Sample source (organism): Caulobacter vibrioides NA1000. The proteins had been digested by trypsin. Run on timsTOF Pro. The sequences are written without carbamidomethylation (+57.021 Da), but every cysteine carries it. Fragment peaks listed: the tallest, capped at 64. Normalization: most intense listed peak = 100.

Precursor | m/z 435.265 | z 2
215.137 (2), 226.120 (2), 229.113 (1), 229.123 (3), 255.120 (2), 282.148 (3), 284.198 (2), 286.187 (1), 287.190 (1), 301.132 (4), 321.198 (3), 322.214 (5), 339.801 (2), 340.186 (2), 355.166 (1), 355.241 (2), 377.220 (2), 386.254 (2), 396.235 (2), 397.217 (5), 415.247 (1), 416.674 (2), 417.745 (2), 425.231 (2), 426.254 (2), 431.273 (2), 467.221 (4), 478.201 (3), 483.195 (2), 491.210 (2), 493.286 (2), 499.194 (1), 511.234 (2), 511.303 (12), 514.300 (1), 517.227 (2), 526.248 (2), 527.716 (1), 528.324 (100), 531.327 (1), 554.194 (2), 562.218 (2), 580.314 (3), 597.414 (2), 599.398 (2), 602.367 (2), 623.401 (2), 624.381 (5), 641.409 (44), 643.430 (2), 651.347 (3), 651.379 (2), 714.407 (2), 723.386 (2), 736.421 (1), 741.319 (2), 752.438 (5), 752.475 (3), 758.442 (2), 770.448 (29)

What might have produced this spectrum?
VELPQKR
Match confidence: almost certain
Lower-ranked matches: nothing close

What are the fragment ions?
m/z 226.120: internal PQ
m/z 229.123: b2
m/z 286.187: y2-NH3
m/z 340.186: internal ELP
m/z 377.220: y6-NH3++
m/z 426.254: p-H2O++
m/z 431.273: y3
m/z 511.303: y4-NH3
m/z 528.324: y4
m/z 624.381: y5-NH3
m/z 641.409: y5
m/z 752.438: y6-H2O
m/z 770.448: y6

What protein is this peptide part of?
Outer membrane protein assembly factor BamA (bamA, A0A0H3C9L0), residues 171 to 177.

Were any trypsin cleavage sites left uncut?
The count is 1, after K6.